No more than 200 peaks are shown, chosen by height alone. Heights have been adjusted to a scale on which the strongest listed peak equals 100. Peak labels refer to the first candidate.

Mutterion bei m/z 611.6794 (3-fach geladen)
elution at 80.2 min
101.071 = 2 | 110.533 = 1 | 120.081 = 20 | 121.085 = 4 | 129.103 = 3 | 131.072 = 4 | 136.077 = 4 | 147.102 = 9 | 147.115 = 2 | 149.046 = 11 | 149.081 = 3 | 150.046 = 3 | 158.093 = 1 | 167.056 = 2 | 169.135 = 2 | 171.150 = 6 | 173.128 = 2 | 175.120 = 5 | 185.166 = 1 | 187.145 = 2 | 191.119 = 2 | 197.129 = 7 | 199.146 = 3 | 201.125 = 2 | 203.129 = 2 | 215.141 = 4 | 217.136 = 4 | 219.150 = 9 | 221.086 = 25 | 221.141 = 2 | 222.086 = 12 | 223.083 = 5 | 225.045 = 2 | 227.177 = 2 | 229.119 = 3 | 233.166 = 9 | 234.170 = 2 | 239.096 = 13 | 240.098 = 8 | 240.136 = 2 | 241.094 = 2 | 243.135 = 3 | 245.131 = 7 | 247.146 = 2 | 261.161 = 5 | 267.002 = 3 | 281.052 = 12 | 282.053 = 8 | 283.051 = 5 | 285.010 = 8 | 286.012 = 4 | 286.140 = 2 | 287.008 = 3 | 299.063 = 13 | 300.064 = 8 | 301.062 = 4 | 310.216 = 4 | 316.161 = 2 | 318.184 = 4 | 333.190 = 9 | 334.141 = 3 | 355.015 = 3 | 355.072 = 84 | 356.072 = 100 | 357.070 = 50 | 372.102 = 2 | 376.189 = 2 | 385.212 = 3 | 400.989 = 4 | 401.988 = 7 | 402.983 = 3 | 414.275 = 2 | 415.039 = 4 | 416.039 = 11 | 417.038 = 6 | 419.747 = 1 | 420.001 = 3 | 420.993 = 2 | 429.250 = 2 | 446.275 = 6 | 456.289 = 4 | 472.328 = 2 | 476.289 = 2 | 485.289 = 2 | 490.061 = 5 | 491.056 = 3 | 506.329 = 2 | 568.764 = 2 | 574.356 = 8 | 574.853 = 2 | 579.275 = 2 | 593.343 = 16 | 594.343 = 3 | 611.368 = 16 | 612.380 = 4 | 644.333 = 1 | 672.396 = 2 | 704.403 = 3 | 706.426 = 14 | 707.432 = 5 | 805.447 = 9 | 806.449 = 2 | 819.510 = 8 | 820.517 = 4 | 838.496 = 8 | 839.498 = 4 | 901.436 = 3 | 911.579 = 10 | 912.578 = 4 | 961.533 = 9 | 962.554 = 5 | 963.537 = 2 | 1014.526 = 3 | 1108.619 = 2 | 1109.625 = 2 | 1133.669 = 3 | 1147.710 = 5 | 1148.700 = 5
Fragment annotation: 175.120 (y1 +R); 333.190 (y3 +GT); 446.275 (y4 +L); 593.343 (y5 +F); 706.426 (y6 +L); 819.510 (y7 +I); 1133.669 (y11); 199.146 (b2 +VV); 385.212 (b4 +EG); 901.436 (b10); 1014.526 (b11 +I); 158.093 (y1-NH3); 316.161 (y3-NH3); 429.250 (y4-NH3); 171.150 (a2); 120.081 (F immonium); 121.085 (F immonium isotope); 594.343 (y5 isotope); 707.432 (y6 isotope); 820.517 (y7 isotope)
Putative IDs: {"VVEGVSESGGIILFLGTR": 0.90}
Mods: none | Theoretical neutral mass: 1832.0044 Da | Mass error: +6.5 ppm | Matched intensity: 15% | Backbone bonds with an ion: 10 of 17 | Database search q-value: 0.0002 | Measured neutral mass: 1832.016 Da | Order not fixed by the main ion series: E3-G4, V5-E7, S8-G10, G16-T17

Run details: Taxon: Saccharomyces cerevisiae. Sample conditions: material: mitochondria; genotype: fmp40 deletion; method: Orbitrap Exploris 480, DDA positive mode. Protease: trypsin. These are HCD spectra.